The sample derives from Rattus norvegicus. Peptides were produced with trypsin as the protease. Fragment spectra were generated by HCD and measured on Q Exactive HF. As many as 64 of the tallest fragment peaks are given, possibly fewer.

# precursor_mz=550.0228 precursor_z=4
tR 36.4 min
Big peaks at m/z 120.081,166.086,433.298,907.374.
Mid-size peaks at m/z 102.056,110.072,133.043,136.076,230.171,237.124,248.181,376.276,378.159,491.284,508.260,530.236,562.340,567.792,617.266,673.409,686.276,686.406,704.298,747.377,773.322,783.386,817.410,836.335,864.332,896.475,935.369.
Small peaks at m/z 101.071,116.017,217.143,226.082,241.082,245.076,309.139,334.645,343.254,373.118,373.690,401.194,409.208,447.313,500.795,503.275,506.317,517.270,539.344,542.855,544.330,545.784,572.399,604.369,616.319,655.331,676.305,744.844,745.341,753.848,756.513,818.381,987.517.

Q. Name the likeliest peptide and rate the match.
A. [TMT6plex]-DYFQIHTPC[Carbamidomethyl]DEEGK[TMT6plex] (prob. 0.99)

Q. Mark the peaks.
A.
101.071 immonium Q
102.056 immonium E
110.072 immonium H
120.081 immonium F
133.043 immonium C(cam)
136.076 immonium Y
230.171 whole tag
373.118 int. PC[Carbamidomethyl]D
376.276 y1
433.298 y2
508.260 b2
517.270 b6++
544.330 y3-H2O
562.340 y3
567.792 b7++
616.319 b8++
655.331 b3
744.844 b10-H2O++
745.341 b10-NH3++
753.848 b10++
783.386 b4
896.475 b5

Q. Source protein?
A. Similar to RIKEN cDNA 9330182L06 (Predicted), isoform CRA_a (Elapor2, A6K224), residues 349 to 362 (other genes whose proteins hold it: 1).